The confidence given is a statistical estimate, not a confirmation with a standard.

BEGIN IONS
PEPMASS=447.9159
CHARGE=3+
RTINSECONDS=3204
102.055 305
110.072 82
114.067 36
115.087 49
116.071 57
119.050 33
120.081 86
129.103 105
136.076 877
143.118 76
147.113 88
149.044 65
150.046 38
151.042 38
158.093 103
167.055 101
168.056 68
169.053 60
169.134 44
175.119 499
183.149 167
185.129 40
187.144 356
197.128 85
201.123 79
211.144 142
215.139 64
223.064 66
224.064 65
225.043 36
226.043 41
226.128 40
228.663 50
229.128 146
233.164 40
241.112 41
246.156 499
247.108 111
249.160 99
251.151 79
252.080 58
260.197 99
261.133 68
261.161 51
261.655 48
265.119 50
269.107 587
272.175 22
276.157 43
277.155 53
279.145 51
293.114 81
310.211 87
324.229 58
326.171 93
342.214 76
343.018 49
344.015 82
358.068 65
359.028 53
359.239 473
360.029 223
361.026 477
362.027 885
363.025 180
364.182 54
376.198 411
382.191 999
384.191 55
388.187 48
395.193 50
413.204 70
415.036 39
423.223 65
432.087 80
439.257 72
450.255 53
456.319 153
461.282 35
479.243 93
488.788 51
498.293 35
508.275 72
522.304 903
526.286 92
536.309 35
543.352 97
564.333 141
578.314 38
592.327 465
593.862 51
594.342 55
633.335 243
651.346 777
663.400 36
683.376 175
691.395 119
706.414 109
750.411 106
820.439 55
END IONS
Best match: MHLPLVEYLAR
Confidence: 0.99
Lower-ranked matches: -
PTMs: none
Molecular formula: C62H100N16O15S
Theoretical neutral mass: 1340.7275 Da
Precursor mass error: -1.2 ppm
Explained intensity: 58%
Backbone bonds with an ion: 9 of 10
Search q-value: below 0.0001
Protein: SigH putative RNA polymerase sigma factor (sigH, Q0RD56)
Protein positions: 81-91
Taxon: Frankia alni
Measured neutral mass: 1340.726 Da
Ions assigned:
y1	175.119
y2	246.156
y3	359.239
y4	522.304
y4^2	261.655
y5	651.346
y6	750.411
b2	269.107
b3	382.191
b4	479.243
b5	592.327
b6	691.395
b7	820.439
y1-NH3	158.093
y2-NH3	229.128
y3-NH3	342.214
y5-H2O	633.335
b3-H2O	364.182
a2	241.112
a5	564.333
a6	663.400
LP-CO internal	183.149
LA internal	185.129
LP internal	211.144
YL-CO internal	249.160
HL internal	251.151
EY-CO internal	265.119
YL internal	277.155
EY internal	293.114
PLV internal	310.211
LPL internal	324.229
PLVE internal	439.257
immonium E	102.055
immonium H	110.072
immonium Y	136.076

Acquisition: The material is from Frankia alni ACN14a. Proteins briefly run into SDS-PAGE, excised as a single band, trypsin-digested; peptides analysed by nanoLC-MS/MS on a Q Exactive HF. Experimental condition: strain: ACN14a. Protease for the digest: trypsin.